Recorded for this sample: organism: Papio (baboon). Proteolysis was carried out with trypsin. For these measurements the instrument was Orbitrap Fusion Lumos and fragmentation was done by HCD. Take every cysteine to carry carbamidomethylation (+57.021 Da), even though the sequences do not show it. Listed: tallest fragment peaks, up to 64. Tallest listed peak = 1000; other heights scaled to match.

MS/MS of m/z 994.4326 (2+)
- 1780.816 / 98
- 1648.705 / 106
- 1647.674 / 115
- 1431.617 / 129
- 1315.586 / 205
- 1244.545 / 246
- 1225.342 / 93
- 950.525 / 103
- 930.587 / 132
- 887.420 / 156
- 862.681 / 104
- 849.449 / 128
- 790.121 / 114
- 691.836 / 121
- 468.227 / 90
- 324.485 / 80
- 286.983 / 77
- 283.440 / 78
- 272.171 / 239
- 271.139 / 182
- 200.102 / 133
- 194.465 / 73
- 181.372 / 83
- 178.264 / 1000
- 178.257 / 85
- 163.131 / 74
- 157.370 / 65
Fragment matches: 272.171 y_2 +PR; 887.420 y_9; 1244.545 y_13; 1315.586 y_14 +A; 200.102 b_2 +AQ; 271.139 b_3 +A
Top hit: AQAASEDAGGNEGSAAEAEPR - 90%
Elemental formula: C77H122N26O36
Calculated mass: 1986.8515 Da
Precursor error: -0.4 ppm
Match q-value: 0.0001
Protein match: Eukaryotic translation initiation factor 3 subunit B (EIF3B, A0A8I5R6A7)
Residues the ladder does not order: A1-Q2, A4-D7, G9-E12, G13-E19, P20-R21